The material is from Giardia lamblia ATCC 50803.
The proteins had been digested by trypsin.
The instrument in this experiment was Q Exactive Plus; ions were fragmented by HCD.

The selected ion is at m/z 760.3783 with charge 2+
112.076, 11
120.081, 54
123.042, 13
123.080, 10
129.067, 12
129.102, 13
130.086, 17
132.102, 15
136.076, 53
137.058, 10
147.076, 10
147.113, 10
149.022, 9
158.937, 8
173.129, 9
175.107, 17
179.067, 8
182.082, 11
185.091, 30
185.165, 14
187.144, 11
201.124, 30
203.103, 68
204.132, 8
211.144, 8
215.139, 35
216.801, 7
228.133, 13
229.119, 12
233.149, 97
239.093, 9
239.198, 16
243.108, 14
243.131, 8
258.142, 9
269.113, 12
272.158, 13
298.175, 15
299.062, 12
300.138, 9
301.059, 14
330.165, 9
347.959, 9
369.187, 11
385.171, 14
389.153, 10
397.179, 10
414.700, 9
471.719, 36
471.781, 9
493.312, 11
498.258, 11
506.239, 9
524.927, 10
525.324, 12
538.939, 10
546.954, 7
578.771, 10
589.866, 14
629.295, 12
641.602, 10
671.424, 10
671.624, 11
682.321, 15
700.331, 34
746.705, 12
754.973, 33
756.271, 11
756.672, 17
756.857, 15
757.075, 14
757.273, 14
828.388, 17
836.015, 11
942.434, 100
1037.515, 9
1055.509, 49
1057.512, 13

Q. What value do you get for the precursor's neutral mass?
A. From (m/z − 1.00728) × 2 we get 1518.742 Da.

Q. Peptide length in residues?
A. Peptide length = 14 residues.

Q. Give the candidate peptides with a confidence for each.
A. MPASEIAQNIMTTL (prob. 99%)

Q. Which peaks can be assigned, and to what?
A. 132.10 y1, 215.14 y2-H2O, 233.15 y2, 300.14 b3, 330.17 SEI internal, 385.17 PASE internal, 498.26 PASEI internal, 629.30 b6, 682.32 b7-H2O, 700.33 b7, 828.39 b8, 942.43 b9, 1037.52 b10-H2O, 1055.51 b10

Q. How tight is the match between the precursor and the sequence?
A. Calculation gives m/z 760.3784, hence an error of -0.1 ppm.

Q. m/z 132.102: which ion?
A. That's y1 at m/z 132.102, in other words the last residue (L), charge 1+.

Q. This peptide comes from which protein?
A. Ribosomal protein L10a (GL50803_001345, A0A644FB74, Giardia intestinalis), residues 174 to 187.